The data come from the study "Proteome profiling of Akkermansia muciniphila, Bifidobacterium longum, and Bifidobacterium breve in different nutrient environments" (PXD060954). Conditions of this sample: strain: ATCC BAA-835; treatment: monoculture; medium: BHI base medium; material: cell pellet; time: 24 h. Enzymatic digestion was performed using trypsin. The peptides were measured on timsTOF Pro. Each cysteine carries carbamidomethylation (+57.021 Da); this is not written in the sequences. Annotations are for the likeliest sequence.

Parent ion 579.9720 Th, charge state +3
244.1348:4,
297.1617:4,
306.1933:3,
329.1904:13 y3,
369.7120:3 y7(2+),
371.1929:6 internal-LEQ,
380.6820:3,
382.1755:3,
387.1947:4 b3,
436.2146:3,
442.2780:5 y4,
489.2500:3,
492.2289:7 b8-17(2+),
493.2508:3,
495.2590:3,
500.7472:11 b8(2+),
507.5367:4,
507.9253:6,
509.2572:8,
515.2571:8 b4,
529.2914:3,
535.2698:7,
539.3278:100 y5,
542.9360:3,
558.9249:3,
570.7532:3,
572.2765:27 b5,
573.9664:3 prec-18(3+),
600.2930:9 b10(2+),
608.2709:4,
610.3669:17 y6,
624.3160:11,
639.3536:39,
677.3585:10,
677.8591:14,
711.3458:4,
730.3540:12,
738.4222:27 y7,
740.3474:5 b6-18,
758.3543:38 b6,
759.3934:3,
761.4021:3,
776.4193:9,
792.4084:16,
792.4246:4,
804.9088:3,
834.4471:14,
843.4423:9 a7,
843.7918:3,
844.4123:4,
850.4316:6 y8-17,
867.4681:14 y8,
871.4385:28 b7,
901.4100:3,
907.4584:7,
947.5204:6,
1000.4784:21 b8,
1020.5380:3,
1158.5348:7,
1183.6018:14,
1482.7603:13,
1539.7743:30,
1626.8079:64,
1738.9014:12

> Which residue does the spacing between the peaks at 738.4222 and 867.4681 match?
The gap comes to 129.0459. The residue that fits is glutamate (E), residue mass 129.0426.

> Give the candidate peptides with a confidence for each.
RTEQGWLEQAPLPGR [99%]
Probably co-isolated: ISGEGLYIMHPGPVNR (3+, m/z 580.64): 639.3536 [y6], 907.4584 [y8], 1020.5380 [y9], 1183.6018 [y10], 1539.7743 [y14], 1626.8079 [y15]